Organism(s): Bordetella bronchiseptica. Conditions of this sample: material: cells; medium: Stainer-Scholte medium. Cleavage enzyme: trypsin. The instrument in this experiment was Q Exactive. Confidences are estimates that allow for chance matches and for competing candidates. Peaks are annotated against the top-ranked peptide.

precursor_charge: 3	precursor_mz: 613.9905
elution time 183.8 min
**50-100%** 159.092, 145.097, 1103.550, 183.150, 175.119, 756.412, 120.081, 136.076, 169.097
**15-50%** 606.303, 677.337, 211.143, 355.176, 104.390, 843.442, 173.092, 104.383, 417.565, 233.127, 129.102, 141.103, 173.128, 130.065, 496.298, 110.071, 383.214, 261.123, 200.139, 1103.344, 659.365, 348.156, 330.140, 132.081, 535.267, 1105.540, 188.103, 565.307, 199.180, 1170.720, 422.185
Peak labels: y1+ = 175.119, y3+ = 383.214, y4+ = 496.298, y5+ = 659.365, y6+ = 756.412, y7+ = 843.442, y9+ = 1103.550, b2+ = 173.092, a2+ = 145.097, AP-CO internal = 141.103, AP internal = 169.097, PL-CO internal = 183.150, PL internal = 211.143, PY-CO internal = 233.127, PY internal = 261.123, PYS internal = 348.156, PAW internal = 355.176, imm. H = 110.071, imm. Y = 136.076, imm. W = 159.092
Proposed peptides: {"TAPLPAWPYSPYIAHR": 0.99}
Mods: none
Formula: C89H126N22O21
Theoretical neutral mass: 1838.9468 Da
Mass error: +1.6 ppm
Backbone bonds with an ion: 8 of 15
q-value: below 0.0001
From protein: Glycerophosphodiester phosphodiesterase domain protein (L490_2827, A0ABR4RBK6)
Position in protein: 30-45
Taxon: Bordetella bronchiseptica
Measured neutral mass: 1838.950 Da
Order taken from the database: T1-A2, P3-W7, P8-Y9, A14-H15